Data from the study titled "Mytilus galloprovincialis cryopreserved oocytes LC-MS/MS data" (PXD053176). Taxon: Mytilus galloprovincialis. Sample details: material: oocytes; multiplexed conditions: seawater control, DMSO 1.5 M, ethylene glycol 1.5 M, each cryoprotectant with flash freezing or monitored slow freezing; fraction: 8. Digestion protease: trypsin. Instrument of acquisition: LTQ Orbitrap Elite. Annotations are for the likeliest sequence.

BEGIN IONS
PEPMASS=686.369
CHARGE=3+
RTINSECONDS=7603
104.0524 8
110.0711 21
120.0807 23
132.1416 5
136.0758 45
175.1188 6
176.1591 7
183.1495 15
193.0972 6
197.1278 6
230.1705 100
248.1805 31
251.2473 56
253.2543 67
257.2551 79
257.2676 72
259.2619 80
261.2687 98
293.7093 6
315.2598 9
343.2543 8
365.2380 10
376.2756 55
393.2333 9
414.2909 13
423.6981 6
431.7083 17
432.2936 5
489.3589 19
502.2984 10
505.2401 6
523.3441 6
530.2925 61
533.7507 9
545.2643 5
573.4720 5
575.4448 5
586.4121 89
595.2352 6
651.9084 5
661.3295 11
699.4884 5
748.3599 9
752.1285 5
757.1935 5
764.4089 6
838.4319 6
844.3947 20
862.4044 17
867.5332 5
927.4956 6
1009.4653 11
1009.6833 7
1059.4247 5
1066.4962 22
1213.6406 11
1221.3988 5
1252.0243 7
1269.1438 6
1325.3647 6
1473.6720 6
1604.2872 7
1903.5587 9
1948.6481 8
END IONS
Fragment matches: 376.28 [y1 +K(+229.16)], 489.36 [y2 +I], 586.41 [y3 +P], 293.71 [y3++], 699.49 [y4 +I], 764.41 [y11++], 393.23 [b1 +(+229.16)-Y], 530.29 [b2 +H], 661.33 [b3 +M], 748.36 [b4 +S], 862.40 [b5 +N], 431.71 [b5++], 1009.47 [b6 +F], 505.24 [b6++], 1066.50 [b7 +G], 533.75 [b7++], 844.39 [b5-H2O], 365.24 [a1], 502.30 [a2], 104.05 [immonium M], 110.07 [immonium H], 120.08 [immonium F], 136.08 [immonium Y], 230.17 [cleaved tag]
Top hit: (+229.16)-YHMSNFGYEIPIK(+229.16) (confidence 99%)
Monoisotopic mass: 2056.0858 Da; Explained intensity: 46%; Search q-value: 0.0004; Observed mass: 2056.085 Da; Order not fixed by the main ion series: Y8-E9